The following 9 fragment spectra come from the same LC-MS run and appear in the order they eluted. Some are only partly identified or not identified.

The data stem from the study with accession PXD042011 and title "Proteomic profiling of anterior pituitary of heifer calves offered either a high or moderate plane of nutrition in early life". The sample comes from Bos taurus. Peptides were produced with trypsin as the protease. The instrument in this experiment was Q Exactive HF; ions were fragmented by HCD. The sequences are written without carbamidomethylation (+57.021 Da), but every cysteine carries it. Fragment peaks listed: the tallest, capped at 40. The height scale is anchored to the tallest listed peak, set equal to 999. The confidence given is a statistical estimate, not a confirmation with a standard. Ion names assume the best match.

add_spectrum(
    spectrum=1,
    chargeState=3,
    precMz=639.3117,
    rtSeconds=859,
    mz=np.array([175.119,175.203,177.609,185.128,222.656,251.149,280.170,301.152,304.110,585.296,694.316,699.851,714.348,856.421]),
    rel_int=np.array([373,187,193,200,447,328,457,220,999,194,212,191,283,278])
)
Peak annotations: 175.119 [y1] | 222.656 [y3++] | 280.170 [y4++] | 185.128 [b2] | 585.296 [b5] | 714.348 [b6] | 856.421 [b8]
Plausible peptides: {"LAERDEAAAGGGSGDDRLR": "90%"}
Theoretical neutral mass: 1914.9144 Da | Intensity explained: 49% | Source protein: Microtubule-associated protein 1S (MAP1S, A6QQ70) | Protein positions: 308-326 | Order not shown by the fragments: L1-A2, E3-D5, A9-D15, R17-L18

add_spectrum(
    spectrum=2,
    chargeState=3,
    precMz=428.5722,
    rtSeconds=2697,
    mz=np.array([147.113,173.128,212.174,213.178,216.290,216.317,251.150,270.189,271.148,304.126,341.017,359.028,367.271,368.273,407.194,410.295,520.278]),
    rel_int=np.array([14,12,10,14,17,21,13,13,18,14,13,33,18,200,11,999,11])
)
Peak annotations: 147.113 [y1] | 407.194 [y3] | 520.278 [y4] | 251.150 [b2]
Plausible peptides: {"IHAETVLLMEK": "90%"}
Theoretical neutral mass: 1282.6955 Da | Intensity explained: 3% | Source protein: Ubiquitin carboxyl-terminal hydrolase 8 (USP8, Q0IIM6) | Protein positions: 464-474 | Order not shown by the fragments: I1-H2, A3-L7, M9-E10

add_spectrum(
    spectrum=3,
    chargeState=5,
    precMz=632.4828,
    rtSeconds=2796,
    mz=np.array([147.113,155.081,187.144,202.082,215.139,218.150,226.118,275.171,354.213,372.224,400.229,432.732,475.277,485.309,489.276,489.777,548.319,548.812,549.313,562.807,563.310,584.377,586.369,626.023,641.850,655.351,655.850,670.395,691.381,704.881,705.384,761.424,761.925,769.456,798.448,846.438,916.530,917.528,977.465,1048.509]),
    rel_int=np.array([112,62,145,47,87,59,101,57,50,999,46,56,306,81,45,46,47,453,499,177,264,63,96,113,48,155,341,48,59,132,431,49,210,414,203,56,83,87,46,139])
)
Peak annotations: 147.113 [y1] | 202.082 [b2]
Plausible peptides: {"SNVQSPDATEEDFTSHIESEEMHDAPKK": "60%"}

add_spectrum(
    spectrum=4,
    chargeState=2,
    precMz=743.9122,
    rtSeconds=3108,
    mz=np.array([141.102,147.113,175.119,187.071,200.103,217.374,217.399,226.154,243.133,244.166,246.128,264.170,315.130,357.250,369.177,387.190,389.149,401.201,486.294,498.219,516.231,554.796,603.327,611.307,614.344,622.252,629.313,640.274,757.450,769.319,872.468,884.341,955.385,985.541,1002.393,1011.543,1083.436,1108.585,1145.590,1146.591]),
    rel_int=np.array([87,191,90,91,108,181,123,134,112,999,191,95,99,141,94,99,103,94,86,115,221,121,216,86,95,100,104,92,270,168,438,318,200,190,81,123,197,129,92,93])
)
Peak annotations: 175.119 [y1] | 1011.543 [y9] | 1108.585 [y10] | 554.796 [y10++] | 603.327 [y11++] | 264.170 [b3-H2O] | 141.102 [a2]
Plausible peptides: {"APLPPPAPPQFQAR": "90%"}
Theoretical neutral mass: 1485.8092 Da | Intensity explained: 13% | Source protein: Neurosecretory protein VGF (VGF, P86435) | Protein positions: 222-235 | Order not shown by the fragments: A1-L3, P6-A13
Apparently also in the isolation window: KCSYTEDAQCIDGTIEIPK, charge 3, m/z 743.35; its peaks: 147.113 [y1] | 244.166 [y2] | 357.250 [y3] | 486.294 [y4] | 640.274 [b5] | 757.450 [y7] | 769.319 [b6] | 955.385 [b8] | 1145.590 [y10]

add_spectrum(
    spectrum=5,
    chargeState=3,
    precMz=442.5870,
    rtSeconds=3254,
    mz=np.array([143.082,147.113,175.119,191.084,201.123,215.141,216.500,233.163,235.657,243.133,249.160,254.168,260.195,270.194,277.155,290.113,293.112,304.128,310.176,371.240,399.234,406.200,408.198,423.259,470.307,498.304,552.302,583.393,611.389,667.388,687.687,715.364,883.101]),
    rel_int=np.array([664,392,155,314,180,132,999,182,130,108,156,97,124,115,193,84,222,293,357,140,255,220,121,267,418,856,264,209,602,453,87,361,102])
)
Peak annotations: 147.113 [y1] | 310.176 [y2] | 423.259 [y3] | 552.302 [y4] | 715.364 [y5] | 270.194 [b2] | 399.234 [b3] | 498.304 [b4] | 611.389 [b5] | 371.240 [a3] | 470.307 [a4] | 583.393 [a5] | 406.200 [int LYE]
Plausible peptides: {"LREVLYELYK": "99%"}
Theoretical neutral mass: 1324.7391 Da | Intensity explained: 48% | Source protein: V-type proton ATPase subunit C 1 (ATP6V1C1, P21282) | Protein positions: 331-340 | Order not shown by the fragments: L1-R2

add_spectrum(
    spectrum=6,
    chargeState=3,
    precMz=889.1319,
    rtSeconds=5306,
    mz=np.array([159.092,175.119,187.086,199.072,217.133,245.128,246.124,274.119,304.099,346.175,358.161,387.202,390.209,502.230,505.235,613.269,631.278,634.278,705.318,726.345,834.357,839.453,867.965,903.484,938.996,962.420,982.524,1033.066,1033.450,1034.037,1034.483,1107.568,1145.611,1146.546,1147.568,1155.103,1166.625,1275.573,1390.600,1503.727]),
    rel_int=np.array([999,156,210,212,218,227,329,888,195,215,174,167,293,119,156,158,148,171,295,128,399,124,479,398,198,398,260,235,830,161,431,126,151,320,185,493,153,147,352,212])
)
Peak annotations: 175.119 [y1] | 839.453 [y17++] | 867.965 [y18++] | 903.484 [y19++] | 938.996 [y20++] | 982.524 [y21++] | 1155.103 [y24++] | 346.175 [int PFT] | 159.092 [imm. W]
Plausible peptides: {"GLWPFTSAAGGGGPEAAVAEQALVRPR": "90%"}
Theoretical neutral mass: 2664.3772 Da | Intensity explained: 29% | Source protein: Tumor suppressor 2, mitochondrial calcium regulator (TUSC2, A0AAF6YGN5) | Protein positions: 10-36 | Order not shown by the fragments: G1-W3, P4-T6, G11-P26
Apparently also in the isolation window: SWLDELAQEAEDGSAR, charge 2, m/z 888.91; its peaks: 274.119 [b2] | 387.202 [b3] | 390.209 [y4] | 502.230 [b4] | 505.235 [y5] | 634.278 [y6] | 705.318 [y7] | 834.357 [y8] | 962.420 [y9] | 1033.450 [y10] | 1275.573 [y12] | 1390.600 [y13]

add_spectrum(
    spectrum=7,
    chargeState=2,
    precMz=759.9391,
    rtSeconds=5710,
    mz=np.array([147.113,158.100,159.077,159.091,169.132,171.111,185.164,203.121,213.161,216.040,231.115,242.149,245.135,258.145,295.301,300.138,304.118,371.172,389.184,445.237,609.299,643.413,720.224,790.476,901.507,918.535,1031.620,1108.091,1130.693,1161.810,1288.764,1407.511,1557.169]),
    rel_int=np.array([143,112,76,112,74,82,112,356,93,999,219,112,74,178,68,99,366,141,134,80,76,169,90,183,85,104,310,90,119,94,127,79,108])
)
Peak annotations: 147.113 [y1] | 643.413 [y6] | 790.476 [y7] | 918.535 [y8] | 1031.620 [y9] | 1130.693 [y10] | 1288.764 [y12] | 231.115 [b2] | 389.184 [b4] | 901.507 [y8-NH3] | 300.138 [b3-H2O] | 371.172 [b4-H2O] | 203.121 [a2] | 159.077 [int SA] | 171.111 [int AV] | 185.164 [int VL-CO] | 213.161 [int VL] | 242.149 [int LQ] | 258.145 [int VSA]
Plausible peptides: {"MVSAVLQFGNIVLK": "99%"}
Theoretical neutral mass: 1517.8640 Da | Intensity explained: 54% | Source protein: Myosin heavy chain 14 (MYH14, A0AAA9S4Q7) | Protein positions: 463-476 | Order not shown by the fragments: M1-V2, S3-A4, G9-L13

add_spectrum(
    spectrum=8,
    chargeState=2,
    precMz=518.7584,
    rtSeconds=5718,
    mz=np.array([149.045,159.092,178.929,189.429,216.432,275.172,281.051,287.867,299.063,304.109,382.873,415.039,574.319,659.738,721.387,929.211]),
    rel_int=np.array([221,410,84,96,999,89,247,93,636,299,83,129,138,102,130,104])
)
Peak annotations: 275.172 [y3] | 574.319 [y6] | 721.387 [y7] | 159.092 [imm. W]
Plausible peptides: {"(ac)-SWFADLAGK": "90%"}
Theoretical neutral mass: 1035.5025 Da | Intensity explained: 20% | Source protein: Golgin subfamily A member 5 (GOLGA5, A5D7A5) | Protein positions: 2-10 | Order not shown by the fragments: S1-W2, A4-L6, A7-K9

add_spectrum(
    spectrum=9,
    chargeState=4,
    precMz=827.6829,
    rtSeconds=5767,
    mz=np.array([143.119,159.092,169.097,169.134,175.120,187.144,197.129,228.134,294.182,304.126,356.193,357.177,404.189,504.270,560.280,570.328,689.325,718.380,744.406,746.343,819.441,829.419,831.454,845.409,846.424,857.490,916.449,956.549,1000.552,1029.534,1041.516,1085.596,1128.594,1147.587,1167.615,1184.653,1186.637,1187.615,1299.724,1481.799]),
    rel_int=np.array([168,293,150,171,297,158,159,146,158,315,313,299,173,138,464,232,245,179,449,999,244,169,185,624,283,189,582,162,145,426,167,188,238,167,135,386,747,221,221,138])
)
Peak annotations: 175.120 [y1] | 404.189 [y3] | 560.280 [y5] | 689.325 [y6] | 746.343 [y7] | 845.409 [y8] | 916.449 [y9] | 1029.534 [y10] | 1128.594 [y11] | 1184.653 [b10] | 1481.799 [b13] | 829.419 [b7-NH3] | 1167.615 [b10-NH3] | 169.134 [int PV-CO] | 197.129 [int PV] | 228.134 [int AGV] | 357.177 [int AVGE]
Plausible peptides: {"QGLYDRLPQLPVTPGMEGAGVVIAVGEGVNDR": "90%"}
Theoretical neutral mass: 3306.7031 Da | Intensity explained: 51% | Source protein: Synaptic vesicle membrane protein VAT-1 homolog (VAT1, F1MUP9) | Protein positions: 106-137 | Order not shown by the fragments: Q1-L10, P11-T13, P14-V21, G28-V29, N30-D31